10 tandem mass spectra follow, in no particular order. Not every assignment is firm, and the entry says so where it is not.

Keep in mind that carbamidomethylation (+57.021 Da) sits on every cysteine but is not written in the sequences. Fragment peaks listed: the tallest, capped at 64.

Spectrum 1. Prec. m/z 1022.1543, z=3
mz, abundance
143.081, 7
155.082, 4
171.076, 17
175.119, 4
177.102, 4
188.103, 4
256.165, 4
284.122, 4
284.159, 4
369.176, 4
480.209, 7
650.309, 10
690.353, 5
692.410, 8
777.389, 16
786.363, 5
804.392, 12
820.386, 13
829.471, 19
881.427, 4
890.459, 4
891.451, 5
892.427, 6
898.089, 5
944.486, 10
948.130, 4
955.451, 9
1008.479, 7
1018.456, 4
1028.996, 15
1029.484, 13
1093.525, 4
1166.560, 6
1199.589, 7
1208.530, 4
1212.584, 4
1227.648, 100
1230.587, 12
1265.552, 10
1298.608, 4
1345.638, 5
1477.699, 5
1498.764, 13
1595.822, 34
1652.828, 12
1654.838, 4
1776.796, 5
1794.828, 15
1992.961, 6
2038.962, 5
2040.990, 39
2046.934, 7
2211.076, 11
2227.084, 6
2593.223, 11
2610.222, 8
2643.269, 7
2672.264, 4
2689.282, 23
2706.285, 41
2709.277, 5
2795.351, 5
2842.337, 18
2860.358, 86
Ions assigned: {"1227.648": "y11", "2860.358": "y29", "1595.822": "y15", "829.471": "y7", "2842.337": "y29-H2O", "171.076": "internal P[Oxidation]G", "1028.996": "y20²⁺", "1498.764": "y14", "1652.828": "y16", "2593.223": "y26", "944.486": "y8", "692.410": "y6", "1008.479": "b11", "143.081": "internal P[Oxidation]G-CO", "2227.084": "y22", "2038.962": "y20-H2O", "284.159": "internal GLP[Oxidation]", "2672.264": "y27-H2O", "155.082": "internal GP", "175.119": "y1", "177.102": "a2", "369.176": "internal PP[Oxidation]GT"}
Interpretation: GFP[Oxidation]GPPGPDGLP[Oxidation]GSM[Oxidation]GPP[Oxidation]GTPSVDHGFLVTR, low
Neutral mass: 3063.441 Da

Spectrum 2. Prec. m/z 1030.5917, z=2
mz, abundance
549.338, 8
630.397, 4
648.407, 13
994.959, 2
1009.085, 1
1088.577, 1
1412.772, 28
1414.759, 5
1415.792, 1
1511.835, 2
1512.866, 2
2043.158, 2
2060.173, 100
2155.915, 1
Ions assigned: {"2060.173": "precursor", "1412.772": "y13", "648.407": "b5", "549.338": "b4", "630.397": "b5-H2O", "1511.835": "y14"}
Interpretation: YTK[Dimethyl]KVPQVSTPTLVEVSR, very low; alternatively YTKK[Dimethyl]VPQVSTPTLVEVSR, very low
Neutral mass: 2059.169 Da

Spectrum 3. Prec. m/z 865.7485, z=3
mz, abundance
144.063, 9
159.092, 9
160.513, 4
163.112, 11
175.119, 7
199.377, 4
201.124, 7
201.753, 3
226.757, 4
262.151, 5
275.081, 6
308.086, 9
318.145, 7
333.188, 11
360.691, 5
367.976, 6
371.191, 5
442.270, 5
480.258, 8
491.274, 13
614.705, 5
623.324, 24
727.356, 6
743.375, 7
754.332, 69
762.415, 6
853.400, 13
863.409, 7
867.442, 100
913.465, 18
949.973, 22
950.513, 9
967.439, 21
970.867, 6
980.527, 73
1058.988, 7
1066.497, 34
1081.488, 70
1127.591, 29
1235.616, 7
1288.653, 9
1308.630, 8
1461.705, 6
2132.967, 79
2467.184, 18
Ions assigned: none made
Interpretation: no peptide assigned
Neutral mass: 2594.224 Da

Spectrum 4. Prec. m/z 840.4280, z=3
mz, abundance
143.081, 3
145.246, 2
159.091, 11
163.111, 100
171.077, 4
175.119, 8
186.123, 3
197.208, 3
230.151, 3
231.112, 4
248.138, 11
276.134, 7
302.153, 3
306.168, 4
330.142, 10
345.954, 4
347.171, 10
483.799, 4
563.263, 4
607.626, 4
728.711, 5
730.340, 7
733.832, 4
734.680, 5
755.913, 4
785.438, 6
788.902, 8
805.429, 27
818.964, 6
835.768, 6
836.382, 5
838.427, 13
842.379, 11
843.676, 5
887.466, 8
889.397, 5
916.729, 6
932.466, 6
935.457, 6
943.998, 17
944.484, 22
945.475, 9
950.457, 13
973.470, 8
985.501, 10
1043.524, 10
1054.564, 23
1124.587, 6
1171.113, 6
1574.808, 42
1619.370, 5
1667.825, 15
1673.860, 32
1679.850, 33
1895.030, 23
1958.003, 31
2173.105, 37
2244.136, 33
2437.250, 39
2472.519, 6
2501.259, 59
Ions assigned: {"1574.808": "y13", "2173.105": "y19", "2244.136": "y20", "1673.860": "y14", "1958.003": "y17", "943.998": "y16²⁺", "248.138": "a2", "159.091": "W immonium", "347.171": "b3", "1043.524": "y18²⁺", "330.142": "b3-NH3", "945.475": "b9", "175.119": "y1", "276.134": "b2", "302.153": "y5²⁺"}
Interpretation: QFASQANVVGPWIQTK[Methyl]M[Oxidation]EEIGR, very low; alternatively QFASQANVVGPWIQTKM[Oxidation]E[Methyl]EIGR, very low; alternatively QFASQANVVGPWIQTKM[Oxidation]EE[Methyl]IGR, very low
Neutral mass: 2518.262 Da

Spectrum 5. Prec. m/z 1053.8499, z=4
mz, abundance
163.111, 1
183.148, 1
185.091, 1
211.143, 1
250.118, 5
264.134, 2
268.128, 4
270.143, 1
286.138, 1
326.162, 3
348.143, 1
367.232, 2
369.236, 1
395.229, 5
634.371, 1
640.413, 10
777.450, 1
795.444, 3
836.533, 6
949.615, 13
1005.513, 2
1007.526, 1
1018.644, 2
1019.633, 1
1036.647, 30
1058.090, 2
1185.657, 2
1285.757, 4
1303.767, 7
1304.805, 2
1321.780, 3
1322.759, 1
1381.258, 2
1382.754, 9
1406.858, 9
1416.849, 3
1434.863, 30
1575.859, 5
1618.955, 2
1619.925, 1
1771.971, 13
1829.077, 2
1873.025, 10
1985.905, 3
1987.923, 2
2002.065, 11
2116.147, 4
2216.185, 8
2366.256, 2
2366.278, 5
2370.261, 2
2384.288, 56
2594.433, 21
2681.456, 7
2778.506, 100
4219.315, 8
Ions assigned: {"2778.506": "y25", "2384.288": "y21", "1434.863": "b14", "1036.647": "b10", "2594.433": "y23", "1771.971": "y15", "949.615": "b9", "2002.065": "y17", "640.413": "b6", "1873.025": "y16", "2216.185": "y19", "1303.767": "b13-H2O", "2681.456": "y24", "836.533": "b8", "395.229": "internal LPSP", "1575.859": "y13", "2366.278": "y21-H2O", "268.128": "internal SPT-H2O", "1416.849": "b14-H2O", "1321.780": "b13", "1018.644": "b10-H2O", "1829.077": "b18", "1381.258": "y25-NH3²⁺", "1618.955": "b16", "1005.513": "y8", "1058.090": "y18²⁺", "211.143": "internal LP", "183.148": "internal LP-CO", "286.138": "internal SPT", "634.371": "y5", "185.091": "internal SP", "270.143": "internal PAT", "369.236": "b7²⁺"}
Interpretation: RLGSLLPVLSPTSLPSPLPATLETPVPAFLK[Methyl]NQEFLQAR, very low
Neutral mass: 4211.370 Da

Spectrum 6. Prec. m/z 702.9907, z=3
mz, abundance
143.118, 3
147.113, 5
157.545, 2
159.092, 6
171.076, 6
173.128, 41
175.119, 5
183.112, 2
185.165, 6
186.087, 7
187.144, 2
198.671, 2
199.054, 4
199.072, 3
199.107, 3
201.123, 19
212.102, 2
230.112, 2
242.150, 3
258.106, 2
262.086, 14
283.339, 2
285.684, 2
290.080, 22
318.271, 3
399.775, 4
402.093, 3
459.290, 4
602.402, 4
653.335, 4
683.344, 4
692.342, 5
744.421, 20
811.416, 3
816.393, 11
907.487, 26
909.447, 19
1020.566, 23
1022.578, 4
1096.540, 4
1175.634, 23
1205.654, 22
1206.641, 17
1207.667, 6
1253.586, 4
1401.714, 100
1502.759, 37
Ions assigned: {"1401.714": "y12", "1502.759": "y13", "1175.634": "y10", "290.080": "b2", "909.447": "y15²⁺", "262.086": "a2", "159.092": "W immonium", "175.119": "y1", "602.402": "y5", "199.107": "internal TP", "258.106": "internal EQ", "230.112": "internal EQ-CO"}
Interpretation: CEWETPEGCEQVLTGK[Dimethyl]R, very low
Neutral mass: 2105.950 Da

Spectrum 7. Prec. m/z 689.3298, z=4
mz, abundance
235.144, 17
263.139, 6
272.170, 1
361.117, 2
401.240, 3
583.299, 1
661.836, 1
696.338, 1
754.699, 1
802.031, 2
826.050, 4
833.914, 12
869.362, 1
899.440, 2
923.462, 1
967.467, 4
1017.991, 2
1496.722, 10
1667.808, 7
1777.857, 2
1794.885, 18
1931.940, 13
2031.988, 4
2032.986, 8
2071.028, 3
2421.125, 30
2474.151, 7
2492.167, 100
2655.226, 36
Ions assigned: {"2492.167": "y22", "2655.226": "y23", "2421.125": "y21", "1794.885": "y16", "235.144": "a2", "1931.940": "y17", "833.914": "y15²⁺", "1496.722": "y13", "2032.986": "y18", "2474.151": "y22-H2O", "263.139": "b2", "1777.857": "y16-NH3", "361.117": "internal ACE", "696.338": "y12-H2O²⁺", "869.362": "y7", "661.836": "y11²⁺"}
Interpretation: VYACEVTHQGLSSPVTK[Dimethyl]SFNRGEC, very low
Neutral mass: 2753.290 Da

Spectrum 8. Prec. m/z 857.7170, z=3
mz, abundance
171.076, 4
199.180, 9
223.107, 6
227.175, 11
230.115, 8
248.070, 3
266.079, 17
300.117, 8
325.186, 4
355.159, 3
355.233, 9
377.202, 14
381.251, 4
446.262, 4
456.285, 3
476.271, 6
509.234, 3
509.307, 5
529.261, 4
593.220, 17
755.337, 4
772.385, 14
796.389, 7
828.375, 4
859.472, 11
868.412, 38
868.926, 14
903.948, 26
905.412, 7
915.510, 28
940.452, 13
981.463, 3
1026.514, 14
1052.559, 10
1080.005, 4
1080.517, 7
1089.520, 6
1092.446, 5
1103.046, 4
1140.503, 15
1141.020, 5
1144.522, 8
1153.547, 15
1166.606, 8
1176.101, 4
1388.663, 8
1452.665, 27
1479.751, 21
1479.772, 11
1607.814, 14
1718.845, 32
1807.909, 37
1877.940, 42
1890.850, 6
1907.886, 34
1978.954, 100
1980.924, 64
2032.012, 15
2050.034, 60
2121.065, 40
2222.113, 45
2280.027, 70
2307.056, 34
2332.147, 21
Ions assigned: none made
Interpretation: unassigned
Neutral mass: 2570.129 Da

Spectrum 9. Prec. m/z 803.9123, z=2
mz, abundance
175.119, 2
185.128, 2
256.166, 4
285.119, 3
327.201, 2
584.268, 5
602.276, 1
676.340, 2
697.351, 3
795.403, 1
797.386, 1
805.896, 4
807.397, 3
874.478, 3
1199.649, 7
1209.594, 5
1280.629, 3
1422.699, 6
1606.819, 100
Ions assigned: {"1606.819": "precursor", "1422.699": "y13", "1209.594": "y10", "256.166": "b3", "874.478": "y7", "1280.629": "y11", "175.119": "y1", "676.340": "y12²⁺", "327.201": "b4", "185.128": "b2", "795.403": "precursor-NH3²⁺"}
Interpretation: ALAAAGYDVE[Methyl]K[Methyl]NNSR, very low
Neutral mass: 1605.810 Da

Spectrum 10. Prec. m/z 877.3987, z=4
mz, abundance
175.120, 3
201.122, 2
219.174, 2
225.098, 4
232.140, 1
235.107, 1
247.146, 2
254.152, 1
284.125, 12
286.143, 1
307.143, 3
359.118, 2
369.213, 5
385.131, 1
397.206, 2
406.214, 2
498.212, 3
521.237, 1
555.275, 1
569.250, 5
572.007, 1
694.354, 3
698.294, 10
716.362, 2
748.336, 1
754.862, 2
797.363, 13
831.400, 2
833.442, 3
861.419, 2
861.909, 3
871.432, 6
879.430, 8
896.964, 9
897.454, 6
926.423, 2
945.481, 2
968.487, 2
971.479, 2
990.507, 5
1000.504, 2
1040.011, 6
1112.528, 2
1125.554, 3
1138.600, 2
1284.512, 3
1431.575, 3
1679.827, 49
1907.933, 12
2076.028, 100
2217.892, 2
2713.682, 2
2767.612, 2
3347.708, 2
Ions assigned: {"2076.028": "y19", "1679.827": "y15", "797.363": "b7", "1907.933": "y17", "284.125": "internal PAD", "698.294": "b6", "896.964": "y16²⁺", "879.430": "y7", "569.250": "b5", "369.213": "internal PSLA", "225.098": "b2", "1431.575": "b12", "1284.512": "b11", "498.212": "b4", "307.143": "y2", "1125.554": "y9", "397.206": "internal PADL", "201.122": "internal SL", "831.400": "y15-H2O²⁺", "359.118": "internal END", "945.481": "y17-H2O²⁺", "861.419": "y7-H2O", "406.214": "y3", "247.146": "internal FV", "385.131": "b3", "521.237": "y4", "555.275": "internal PSLAAD"}
Interpretation: SHCIAEVENDEM[Oxidation]PADLPSLAADFVESK[Methyl]DVCK, low; alternatively SHCIAEVENDEM[Oxidation]PADLPSLAADFVE[Methyl]SKDVCK, very low; alternatively SHCIAEVENDEMP[Oxidation]ADLPSLAADFVE[Methyl]SKDVCK, very low
Protein match: Albumin (ALB, P02768)
Organism: Homo sapiens
Neutral mass: 3505.566 Da

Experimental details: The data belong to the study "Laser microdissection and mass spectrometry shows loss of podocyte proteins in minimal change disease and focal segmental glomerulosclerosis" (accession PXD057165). The sample was sourced from Homo sapiens. Peptides were produced with trypsin as the protease. Note that the instrument was Q Exactive.